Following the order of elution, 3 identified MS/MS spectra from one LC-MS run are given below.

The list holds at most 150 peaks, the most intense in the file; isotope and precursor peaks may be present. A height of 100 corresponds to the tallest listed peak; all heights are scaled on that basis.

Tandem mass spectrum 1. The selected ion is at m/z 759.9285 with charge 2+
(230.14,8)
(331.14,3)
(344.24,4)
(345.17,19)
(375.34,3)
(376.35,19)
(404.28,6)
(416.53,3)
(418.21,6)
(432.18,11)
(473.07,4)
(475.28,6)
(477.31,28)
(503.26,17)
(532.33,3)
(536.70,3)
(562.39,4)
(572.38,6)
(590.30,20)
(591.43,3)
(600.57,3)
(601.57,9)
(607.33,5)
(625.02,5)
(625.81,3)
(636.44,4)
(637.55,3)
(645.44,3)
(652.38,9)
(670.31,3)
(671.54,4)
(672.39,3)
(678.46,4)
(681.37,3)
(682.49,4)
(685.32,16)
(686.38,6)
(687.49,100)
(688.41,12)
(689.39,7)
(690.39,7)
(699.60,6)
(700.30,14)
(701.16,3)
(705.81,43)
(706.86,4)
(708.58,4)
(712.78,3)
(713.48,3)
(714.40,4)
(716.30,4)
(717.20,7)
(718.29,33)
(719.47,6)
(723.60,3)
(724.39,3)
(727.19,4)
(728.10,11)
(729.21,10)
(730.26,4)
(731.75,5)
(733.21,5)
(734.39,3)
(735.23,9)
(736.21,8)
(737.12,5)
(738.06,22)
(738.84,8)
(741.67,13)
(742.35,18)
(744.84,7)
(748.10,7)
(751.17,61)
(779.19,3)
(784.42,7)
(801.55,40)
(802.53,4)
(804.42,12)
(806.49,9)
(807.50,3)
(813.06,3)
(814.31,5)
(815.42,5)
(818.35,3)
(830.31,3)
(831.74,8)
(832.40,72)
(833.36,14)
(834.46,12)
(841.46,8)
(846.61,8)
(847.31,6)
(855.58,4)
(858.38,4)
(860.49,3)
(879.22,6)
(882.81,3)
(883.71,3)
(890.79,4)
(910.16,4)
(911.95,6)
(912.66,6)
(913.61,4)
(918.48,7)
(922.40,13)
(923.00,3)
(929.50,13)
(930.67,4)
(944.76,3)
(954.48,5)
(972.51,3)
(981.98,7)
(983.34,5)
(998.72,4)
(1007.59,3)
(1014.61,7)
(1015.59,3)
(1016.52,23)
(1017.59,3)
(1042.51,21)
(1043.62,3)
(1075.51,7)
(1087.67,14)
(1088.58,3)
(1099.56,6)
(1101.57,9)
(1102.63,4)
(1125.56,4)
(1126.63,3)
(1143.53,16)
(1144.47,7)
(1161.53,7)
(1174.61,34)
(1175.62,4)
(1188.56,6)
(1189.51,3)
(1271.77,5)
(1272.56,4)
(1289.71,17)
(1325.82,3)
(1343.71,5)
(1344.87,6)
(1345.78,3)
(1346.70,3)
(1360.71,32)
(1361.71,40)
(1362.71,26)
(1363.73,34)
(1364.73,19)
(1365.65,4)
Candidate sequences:
1. [TMT6plex]-DSASQNPLTK[TMT6plex], firm
Elemental formula: C59[13C]8H113N15[15N]2O22
Calculated monoisotopic mass: 1517.8455 Da
Error: -2.0 ppm
Matched intensity: 45%
Fragment matches:
| m/z | ion |
|---|---|
| 687.49 | y4 |
| 832.40 | b6 |
| 751.17 | precursor-H2O^2 |
| 801.55 | y5 |
| 1174.61 | y9 |
| 718.29 | b5 |
| 477.31 | y2 |
| 1016.52 | y7 |
| 1042.51 | b8 |
| 590.30 | b4 or y3 |
| 345.17 | b1 |
| 376.35 | y1 |
| 503.26 | b3 |
| 1143.53 | b9 |
| 1087.67 | y8 |
| 700.30 | b5-H2O |
| 833.36 | b6 M+1 |
| 929.50 | y6 |
| 688.41 | y4 M+1 |
| 804.42 | a6 |
| 432.18 | b2 |
| 1144.47 | b9 M+1 |
| 784.42 | y5-NH3 |
| 475.28 | a3 |
| 404.28 | a2 |
| 719.47 | b5 M+1 |
| 1175.62 | y9 M+1 |
| 1125.56 | b9-H2O |
| 802.53 | y5 M+1 |
| 930.67 | y6 M+1 |
| 1017.59 | y7 M+1 |
| 1088.58 | y8 M+1 |
| 701.16 | b5-H2O M+1 |
| 1043.62 | b8 M+1 |

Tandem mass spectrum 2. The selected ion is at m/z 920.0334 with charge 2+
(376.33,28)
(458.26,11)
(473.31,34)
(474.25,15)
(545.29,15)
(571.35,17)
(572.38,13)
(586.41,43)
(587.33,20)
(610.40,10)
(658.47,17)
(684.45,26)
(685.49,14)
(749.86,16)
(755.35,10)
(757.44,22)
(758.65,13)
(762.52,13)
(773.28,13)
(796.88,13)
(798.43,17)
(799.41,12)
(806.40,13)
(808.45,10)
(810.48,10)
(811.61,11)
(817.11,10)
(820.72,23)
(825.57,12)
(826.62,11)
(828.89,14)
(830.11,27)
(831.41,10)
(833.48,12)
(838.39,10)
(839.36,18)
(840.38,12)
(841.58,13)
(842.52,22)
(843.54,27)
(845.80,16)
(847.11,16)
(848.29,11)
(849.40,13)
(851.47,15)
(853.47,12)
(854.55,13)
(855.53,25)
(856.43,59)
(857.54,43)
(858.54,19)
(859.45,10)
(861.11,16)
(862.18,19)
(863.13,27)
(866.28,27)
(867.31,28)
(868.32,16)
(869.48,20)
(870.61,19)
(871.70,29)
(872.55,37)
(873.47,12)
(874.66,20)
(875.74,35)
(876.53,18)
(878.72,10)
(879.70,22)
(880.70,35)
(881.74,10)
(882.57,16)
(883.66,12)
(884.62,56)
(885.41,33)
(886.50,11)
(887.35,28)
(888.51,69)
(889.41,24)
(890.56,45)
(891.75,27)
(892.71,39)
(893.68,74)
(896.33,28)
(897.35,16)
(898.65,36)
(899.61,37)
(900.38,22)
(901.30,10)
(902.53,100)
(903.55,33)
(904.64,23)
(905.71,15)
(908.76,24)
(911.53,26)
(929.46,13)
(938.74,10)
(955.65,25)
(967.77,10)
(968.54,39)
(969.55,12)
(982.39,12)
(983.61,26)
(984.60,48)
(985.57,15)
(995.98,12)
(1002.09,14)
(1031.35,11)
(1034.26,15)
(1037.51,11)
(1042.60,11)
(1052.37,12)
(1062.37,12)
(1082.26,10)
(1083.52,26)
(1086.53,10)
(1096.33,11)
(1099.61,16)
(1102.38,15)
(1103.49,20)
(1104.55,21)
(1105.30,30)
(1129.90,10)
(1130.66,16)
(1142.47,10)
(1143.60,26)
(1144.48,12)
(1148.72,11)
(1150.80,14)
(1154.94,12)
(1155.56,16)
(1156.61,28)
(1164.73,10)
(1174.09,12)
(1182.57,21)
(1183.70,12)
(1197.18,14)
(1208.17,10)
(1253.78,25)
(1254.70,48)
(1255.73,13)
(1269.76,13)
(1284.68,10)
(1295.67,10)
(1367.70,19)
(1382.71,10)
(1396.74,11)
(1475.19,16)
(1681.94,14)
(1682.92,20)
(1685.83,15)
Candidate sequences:
1. [TMT6plex]-EVLLGDAGPGDLPK[TMT6plex], good
Elemental formula: C77[13C]8H141N17[15N]2O25
Calculated monoisotopic mass: 1838.0555 Da
Error: -1.8 ppm
Matched intensity: 13%
Organism: Mus musculus
Fragment matches:
| m/z | ion |
|---|---|
| 856.43 | b6 |
| 984.60 | b8 |
| 586.41 | y3 |
| 473.31 | y2 |
| 376.33 | y1 |
| 684.45 | b4 |
| 983.61 | y8 |
| 855.53 | y6 |
| 587.33 | y3 M+1 |
| 571.35 | b3 |
| 1155.56 | y10 |
| 985.57 | b8 M+1 |
| 474.25 | y2 M+1 |
| 685.49 | b4 M+1 |
| 458.26 | b2 |
| 838.39 | b6-H2O or y6-NH3 |

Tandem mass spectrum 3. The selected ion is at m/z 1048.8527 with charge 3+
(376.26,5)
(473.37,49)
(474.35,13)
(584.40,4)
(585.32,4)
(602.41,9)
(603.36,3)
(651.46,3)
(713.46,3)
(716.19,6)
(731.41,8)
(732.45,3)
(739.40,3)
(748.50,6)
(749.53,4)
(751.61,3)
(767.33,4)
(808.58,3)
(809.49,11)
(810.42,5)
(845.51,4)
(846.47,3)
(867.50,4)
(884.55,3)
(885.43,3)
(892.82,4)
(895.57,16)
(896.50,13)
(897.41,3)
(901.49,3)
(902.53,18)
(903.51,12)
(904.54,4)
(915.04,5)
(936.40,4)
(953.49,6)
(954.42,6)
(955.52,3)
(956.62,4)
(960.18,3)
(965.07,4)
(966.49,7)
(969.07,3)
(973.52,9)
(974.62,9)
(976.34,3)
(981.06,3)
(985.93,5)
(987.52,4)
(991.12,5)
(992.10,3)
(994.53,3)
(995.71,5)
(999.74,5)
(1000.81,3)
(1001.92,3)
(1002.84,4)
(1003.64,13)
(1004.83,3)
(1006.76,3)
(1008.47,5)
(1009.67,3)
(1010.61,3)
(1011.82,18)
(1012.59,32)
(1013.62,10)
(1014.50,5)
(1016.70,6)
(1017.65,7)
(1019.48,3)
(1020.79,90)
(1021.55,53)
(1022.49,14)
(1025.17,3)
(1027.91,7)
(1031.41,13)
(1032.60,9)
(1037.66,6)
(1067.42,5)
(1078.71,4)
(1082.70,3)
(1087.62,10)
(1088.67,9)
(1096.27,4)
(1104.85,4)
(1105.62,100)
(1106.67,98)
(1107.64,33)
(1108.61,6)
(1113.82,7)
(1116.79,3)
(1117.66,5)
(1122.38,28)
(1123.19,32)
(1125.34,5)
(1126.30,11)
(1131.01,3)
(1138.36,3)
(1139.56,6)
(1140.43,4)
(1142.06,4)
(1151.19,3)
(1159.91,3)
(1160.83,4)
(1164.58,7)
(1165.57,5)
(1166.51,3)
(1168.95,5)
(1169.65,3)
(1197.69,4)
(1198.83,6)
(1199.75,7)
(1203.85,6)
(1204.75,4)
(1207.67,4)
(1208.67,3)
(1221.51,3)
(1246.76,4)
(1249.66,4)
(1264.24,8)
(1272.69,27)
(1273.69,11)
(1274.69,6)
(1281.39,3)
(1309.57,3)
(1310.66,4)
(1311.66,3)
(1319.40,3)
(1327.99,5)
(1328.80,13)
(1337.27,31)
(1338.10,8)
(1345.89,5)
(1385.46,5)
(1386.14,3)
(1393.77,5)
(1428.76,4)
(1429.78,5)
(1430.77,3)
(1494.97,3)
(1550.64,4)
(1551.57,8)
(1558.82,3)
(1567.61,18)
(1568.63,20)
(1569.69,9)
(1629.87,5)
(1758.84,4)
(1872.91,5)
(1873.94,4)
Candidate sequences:
1. [TMT6plex]-LLEYM[Oxidation]PLPPEEAENGENAGNEEPK[TMT6plex], firm
Elemental formula: C131[13C]8H216N30[15N]2O48S
Calculated monoisotopic mass: 3143.5375 Da
Error: -0.4 ppm
Matched intensity: 31%
Organism: Mus musculus
Fragment matches:
| m/z | ion |
|---|---|
| 1105.62 | b7 |
| 1020.79 | y17^2 |
| 473.37 | y2 |
| 1122.38 | b18^2 |
| 902.53 | y6 |
| 895.57 | b5 |
| 474.35 | y2 M+1 |
| 903.51 | y6 M+1 |
| 1273.69 | y10 |
| 1087.62 | y8 |
| 973.52 | y7 |
| 602.41 | y3 |
| 731.41 | y4 |
| 1274.69 | y10 M+1 |
| 748.50 | b4 |
| 376.26 | y1 |
| 584.40 | y3-H2O |
| 845.51 | y5 |
| 1428.76 | b10 |
| 603.36 | y3 M+1 |
| 713.46 | y4-H2O |
| 732.45 | y4 M+1 |
| 884.55 | y6-H2O |

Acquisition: Organism of origin: Mus musculus. The protein sample was treated with trypsin for digestion. Spectra were acquired by CID fragmentation; the instrument was Orbitrap Fusion Lumos. Low-resolution MS/MS; allow 0.5 m/z on fragment masses.